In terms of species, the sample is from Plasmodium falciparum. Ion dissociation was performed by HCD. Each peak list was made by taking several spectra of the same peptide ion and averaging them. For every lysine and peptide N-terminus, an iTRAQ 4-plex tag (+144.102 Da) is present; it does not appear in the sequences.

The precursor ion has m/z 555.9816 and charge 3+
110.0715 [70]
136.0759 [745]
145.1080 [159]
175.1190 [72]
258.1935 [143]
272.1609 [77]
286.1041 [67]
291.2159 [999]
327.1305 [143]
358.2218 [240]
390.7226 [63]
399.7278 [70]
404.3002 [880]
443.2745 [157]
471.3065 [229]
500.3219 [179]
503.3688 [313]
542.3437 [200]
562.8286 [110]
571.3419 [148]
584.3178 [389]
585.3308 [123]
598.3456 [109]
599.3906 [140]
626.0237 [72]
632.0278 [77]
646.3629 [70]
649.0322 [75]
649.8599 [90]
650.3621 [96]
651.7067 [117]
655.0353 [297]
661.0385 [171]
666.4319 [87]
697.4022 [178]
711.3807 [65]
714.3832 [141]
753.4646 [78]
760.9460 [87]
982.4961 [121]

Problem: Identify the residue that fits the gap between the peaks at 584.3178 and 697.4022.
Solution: The interval measures 113.0844 and matches leucine or isoleucine (L/I), residue mass 113.0841.

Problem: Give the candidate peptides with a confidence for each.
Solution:
#1 IPGGDITDSYVLK (high)

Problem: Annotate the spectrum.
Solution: 136.0759 Y immonium | 145.1080 intact tag | 258.1935 b1 | 291.2159 y1 | 327.1305 internal PGGD | 404.3002 y2 | 503.3688 y3 | 584.3178 b5 | 585.3308 b5 isotope | 666.4319 y4 | 697.4022 b6 | 753.4646 y5 | 982.4961 b9-H2O

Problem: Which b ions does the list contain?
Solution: b1, b5 and b6.

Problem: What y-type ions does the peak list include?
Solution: y1, y2, y3, y4 and y5.